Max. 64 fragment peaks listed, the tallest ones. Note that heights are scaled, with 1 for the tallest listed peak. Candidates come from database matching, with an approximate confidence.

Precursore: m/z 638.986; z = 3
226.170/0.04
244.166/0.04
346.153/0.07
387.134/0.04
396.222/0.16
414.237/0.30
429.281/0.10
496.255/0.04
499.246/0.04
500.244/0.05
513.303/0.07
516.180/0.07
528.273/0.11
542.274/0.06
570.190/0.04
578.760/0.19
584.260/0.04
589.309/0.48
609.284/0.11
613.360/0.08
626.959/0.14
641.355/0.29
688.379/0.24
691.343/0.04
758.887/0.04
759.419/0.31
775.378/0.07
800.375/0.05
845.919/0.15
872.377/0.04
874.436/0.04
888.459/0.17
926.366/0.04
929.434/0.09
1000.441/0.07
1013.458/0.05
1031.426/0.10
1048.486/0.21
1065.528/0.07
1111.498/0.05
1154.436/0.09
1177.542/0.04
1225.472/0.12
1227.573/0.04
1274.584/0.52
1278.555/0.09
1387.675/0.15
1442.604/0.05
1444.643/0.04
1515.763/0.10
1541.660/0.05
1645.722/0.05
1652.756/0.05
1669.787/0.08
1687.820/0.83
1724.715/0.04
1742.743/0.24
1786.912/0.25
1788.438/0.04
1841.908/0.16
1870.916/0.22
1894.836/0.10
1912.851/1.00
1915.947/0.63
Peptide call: (cam)-AVGDKLPEC(cam)EAVC(cam)GKPK (prob. 75%); or AVGD(cam)KLPEC(cam)EAVC(cam)GKPK (prob. 5%); or AVGDK(cam)LPEC(cam)EAVC(cam)GKPK (prob. 5%)
Same sequence; the site is what is uncertain.
Measured neutral mass: 1913.936 Da
Peak annotations under the best match: y2 at 244.166 | internal C(cam)GK at 346.153 | internal PEC(cam) at 387.134 | internal GDKL at 414.237 | y4 at 429.281 | b5 at 528.273 | b10²⁺ at 578.760 | y5 at 589.309 | b6 at 641.355 | y6 at 688.379 | y7 at 759.419 | y8 at 888.459 | y9 at 1048.486 | y10 at 1177.542 | b11 at 1227.573 | y11 at 1274.584 | y12 at 1387.675 | y13 at 1515.763 | y15-H2O at 1669.787 | y15 at 1687.820 | y16 at 1786.912

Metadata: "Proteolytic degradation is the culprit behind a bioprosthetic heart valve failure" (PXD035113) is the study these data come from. Organism: Homo sapiens. The sample was digested using trypsin. Data acquired on maXis.